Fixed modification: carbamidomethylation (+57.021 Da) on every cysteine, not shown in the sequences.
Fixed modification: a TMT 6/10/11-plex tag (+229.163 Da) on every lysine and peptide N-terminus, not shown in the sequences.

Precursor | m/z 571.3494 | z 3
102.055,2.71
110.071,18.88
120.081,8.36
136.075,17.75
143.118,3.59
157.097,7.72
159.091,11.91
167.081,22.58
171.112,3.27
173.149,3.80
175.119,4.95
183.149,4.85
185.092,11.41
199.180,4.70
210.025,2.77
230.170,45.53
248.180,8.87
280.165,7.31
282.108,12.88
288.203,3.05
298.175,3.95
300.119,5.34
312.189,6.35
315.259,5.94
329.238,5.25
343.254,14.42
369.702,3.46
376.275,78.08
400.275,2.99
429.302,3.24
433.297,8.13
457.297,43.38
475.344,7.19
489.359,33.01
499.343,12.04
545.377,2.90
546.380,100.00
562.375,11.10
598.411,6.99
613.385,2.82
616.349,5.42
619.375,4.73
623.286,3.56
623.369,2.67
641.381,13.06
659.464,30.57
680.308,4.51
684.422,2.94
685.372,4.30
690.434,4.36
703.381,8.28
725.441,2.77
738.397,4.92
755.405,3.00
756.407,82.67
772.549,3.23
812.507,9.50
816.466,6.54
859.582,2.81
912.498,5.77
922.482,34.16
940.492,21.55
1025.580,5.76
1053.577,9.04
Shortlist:
* LNPSDPSLIGLK	99%
Formula: C72[13C]8H136N16[15N]2O22 | Theoretical neutral mass: 1711.0286 Da | Mass error: -1.3 ppm | Intensity explained: 74% | Cleavages seen: 10 of 11 | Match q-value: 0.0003 | Neutral mass: 1711.026 Da | Order not fixed by the main ion series: P3-S4
Interpreted peaks: 143.118: int(IG-CO), 157.097: int(PS-CO), 167.081: int(PS-H2O), 171.112: int(IG), 185.092: int(PS), 230.170: tag ion, 280.165: int(PSL-H2O), 282.108: int(PSD-H2O), 298.175: int(PSL), 300.119: int(PSD), 315.259: a1, 343.254: b1, 376.275: y1, 429.302: a2, 457.297: b2, 489.359: y2, 546.380: y3, 613.385: a4, 619.375: y10-H2O^2, 623.369: b4-H2O, 641.381: b4, 659.464: y4, 738.397: b5-H2O, 756.407: b5, 772.549: y5, 859.582: y6, 912.498: a7, 922.482: b7-H2O, 940.492: b7, 1025.580: a8, 1053.577: b8

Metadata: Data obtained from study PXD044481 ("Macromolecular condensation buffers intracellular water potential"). The specimen is from Mus musculus. Digested with trypsin. Instrument used: Q Exactive. Fragmentation used: HCD.